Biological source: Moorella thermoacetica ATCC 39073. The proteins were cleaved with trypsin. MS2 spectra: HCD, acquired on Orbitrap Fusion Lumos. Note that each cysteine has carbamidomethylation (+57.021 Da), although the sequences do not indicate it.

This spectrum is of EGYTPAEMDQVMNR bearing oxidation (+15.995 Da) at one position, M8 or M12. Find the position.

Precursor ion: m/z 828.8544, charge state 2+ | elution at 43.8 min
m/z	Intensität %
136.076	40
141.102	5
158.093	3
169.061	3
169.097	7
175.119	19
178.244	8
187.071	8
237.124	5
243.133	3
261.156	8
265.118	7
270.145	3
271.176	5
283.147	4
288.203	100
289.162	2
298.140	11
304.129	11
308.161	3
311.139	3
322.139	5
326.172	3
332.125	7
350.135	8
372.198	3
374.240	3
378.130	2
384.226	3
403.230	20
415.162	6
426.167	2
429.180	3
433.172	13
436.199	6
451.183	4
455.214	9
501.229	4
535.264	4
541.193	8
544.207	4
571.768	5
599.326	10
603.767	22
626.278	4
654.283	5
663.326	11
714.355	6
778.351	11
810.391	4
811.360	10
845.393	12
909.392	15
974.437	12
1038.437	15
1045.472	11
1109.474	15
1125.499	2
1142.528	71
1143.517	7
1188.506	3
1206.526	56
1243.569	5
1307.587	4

The peptide is EGYTPAEMDQVM[Oxidation]NR; the site is M12. Ion evidence (y3 at 436.199, y5 at 663.326 and y6 at 778.351) fits M12, not M8.

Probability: 99%
Peak annotations: y1 175.119 | y2 289.162 | y3 436.199 | y4 535.264 | y5 663.326 | y6 778.351 | y7 909.392 | y8 1038.437 | y9 1109.474 | y10 1206.526 | y10^2 603.767 | b2 187.071 | b3 350.135 | b4 451.183 | y1-17 158.093 | y3-64 372.198 | y5-64 599.326 | y6-64 714.355 | y7-64 845.393 | y8-64 974.437 | y9-64 1045.472 | y10-64 1142.528 | y10-18 1188.506 | y10-64^2 571.768 | y11-64 1243.569 | b2-18 169.061 | b3-18 332.125 | b4-18 433.172 | a3 322.139 | internal-PA-28 141.102 | internal-PA 169.097 | internal-YT-28 237.124 | internal-YT 265.118 | internal-TPA 270.145 | internal-PAE 298.140 | internal-PAEM 429.180 | internal-PAEMD 544.207 | imm Y 136.076